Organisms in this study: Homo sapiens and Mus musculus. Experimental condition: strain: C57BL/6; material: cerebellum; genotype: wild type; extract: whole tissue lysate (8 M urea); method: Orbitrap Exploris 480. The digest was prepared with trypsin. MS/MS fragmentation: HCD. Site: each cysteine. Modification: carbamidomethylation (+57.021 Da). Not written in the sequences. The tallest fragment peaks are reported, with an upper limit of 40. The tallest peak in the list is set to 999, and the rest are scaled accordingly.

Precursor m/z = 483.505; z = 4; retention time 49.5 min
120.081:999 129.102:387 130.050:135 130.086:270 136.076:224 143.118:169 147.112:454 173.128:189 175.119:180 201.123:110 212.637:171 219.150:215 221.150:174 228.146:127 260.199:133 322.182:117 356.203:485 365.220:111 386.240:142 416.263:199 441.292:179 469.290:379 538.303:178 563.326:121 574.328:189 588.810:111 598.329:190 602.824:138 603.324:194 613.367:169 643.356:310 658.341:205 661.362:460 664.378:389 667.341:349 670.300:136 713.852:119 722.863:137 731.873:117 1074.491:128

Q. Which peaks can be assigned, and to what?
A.
356.20 → b3
147.11 → y1
129.10 → y1-H2O
469.29 → b4
667.34 → y11++
130.09 → y1-NH3
658.34 → y11-H2O++
603.32 → y10++ isotope
598.33 → b5
574.33 → y5
441.29 → a4
538.30 → y9++
602.82 → y10++
722.86 → y12-H2O++
260.20 → y2
228.15 → b2
731.87 → y12++

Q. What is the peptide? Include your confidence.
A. ARQLEEELRTMDQALK (prob. 99%)

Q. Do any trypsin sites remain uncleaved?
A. Missed sites: 2, after R2 and R9.

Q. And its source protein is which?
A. Isoform 2 of Tropomyosin beta chain (TPM2, P07951-2, Homo sapiens), residues 190 to 205 (not unique: other genes encoding it, 3).

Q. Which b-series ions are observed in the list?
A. b2, b3, b4 and b5.